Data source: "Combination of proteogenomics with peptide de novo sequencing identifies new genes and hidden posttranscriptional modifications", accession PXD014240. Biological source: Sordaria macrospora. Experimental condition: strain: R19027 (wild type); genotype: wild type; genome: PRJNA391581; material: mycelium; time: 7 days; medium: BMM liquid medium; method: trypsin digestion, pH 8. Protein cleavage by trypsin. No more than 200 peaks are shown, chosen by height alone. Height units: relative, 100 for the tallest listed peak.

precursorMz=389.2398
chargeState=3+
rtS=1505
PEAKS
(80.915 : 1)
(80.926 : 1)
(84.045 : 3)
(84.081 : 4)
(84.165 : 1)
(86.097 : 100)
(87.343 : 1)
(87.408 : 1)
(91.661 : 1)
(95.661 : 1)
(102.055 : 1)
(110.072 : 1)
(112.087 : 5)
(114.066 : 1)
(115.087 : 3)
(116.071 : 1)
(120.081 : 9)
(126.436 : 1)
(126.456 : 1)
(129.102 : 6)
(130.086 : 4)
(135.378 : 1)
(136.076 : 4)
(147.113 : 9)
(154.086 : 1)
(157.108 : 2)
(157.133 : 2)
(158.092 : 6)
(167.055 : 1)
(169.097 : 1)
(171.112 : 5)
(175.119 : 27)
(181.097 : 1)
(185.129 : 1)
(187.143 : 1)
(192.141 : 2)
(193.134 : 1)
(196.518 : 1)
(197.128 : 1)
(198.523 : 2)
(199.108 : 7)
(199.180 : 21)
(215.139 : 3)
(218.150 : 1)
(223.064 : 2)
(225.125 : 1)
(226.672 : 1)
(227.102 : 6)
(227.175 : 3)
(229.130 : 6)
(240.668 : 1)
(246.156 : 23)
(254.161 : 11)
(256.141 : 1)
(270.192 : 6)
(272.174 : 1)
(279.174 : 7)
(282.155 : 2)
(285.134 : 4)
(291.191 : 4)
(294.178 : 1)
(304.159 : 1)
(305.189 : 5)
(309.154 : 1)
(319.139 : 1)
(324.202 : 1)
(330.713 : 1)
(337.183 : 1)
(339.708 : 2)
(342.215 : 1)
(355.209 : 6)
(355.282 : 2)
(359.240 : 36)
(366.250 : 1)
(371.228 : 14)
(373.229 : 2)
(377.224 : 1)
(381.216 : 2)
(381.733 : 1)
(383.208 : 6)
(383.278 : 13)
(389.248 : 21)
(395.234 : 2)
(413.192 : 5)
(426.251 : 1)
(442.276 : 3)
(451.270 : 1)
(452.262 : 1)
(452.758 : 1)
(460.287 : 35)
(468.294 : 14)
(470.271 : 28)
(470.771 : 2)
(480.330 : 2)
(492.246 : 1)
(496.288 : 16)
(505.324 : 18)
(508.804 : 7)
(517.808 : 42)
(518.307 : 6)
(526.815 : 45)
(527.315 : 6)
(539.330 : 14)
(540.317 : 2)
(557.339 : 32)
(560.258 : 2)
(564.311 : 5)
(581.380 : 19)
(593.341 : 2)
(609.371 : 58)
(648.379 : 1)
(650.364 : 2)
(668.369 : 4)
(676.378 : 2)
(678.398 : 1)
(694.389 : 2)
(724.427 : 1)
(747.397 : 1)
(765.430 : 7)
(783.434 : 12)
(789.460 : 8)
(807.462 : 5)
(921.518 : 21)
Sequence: LLRPEPTLAR (prob. 99%)
Elemental formula: C52H92N16O14; Theoretical neutral mass: 1164.6979 Da; Precursor mass error: -0.3 ppm; Cleavages seen: 9 of 9; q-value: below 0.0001; Species: Sordaria macrospora; Neutral mass: 1164.698 Da; Specificity: one end was not made by the enzyme
Annotated peaks: 175.119 -> y1+ +R, 246.156 -> y2+ +A, 359.240 -> y3+ +L, 460.287 -> y4+ +T, 557.339 -> y5+ +P, 279.174 -> y5++, 783.434 -> y7+ +PE, 470.271 -> y8++ +R, 526.815 -> y9++ +L, 227.175 -> b2+ +LL, 383.278 -> b3+ +R, 192.141 -> b3++, 480.330 -> b4+ +P, 240.668 -> b4++, 609.371 -> b5+ +E, 305.189 -> b5++, 157.108 -> y1-H2O+, 158.092 -> y1-NH3+, 229.130 -> y2-NH3+, 342.215 -> y3-NH3+, 442.276 -> y4-H2O+, 539.330 -> y5-H2O+, 540.317 -> y5-NH3+, 668.369 -> y6-H2O+, 765.430 -> y7-H2O+, 921.518 -> y8-H2O+, 517.808 -> y9-H2O++, 366.250 -> b3-NH3+, 789.460 -> b7-H2O+, 395.234 -> b7-H2O++, 199.180 -> a2+, 355.282 -> a3+, 581.380 -> a5+, 157.133 -> internal LA-CO, 171.112 -> internal PT-CO, 181.097 -> internal PT-H2O, 185.129 -> internal LA, 187.143 -> internal TL-CO, 197.128 -> internal TL-H2O, 199.108 -> internal PT, 215.139 -> internal TL, 227.102 -> internal PE, 254.161 -> internal RP, 270.192 -> internal LR, 496.288 -> internal LRPE, 84.045 -> immonium E-H2O, 86.097 -> immonium L/I, 102.055 -> immonium E, 112.087 -> immonium R-NH3, 470.771 -> y8++ isotope, 518.307 -> y9-H2O++ isotope, 527.315 -> y9++ isotope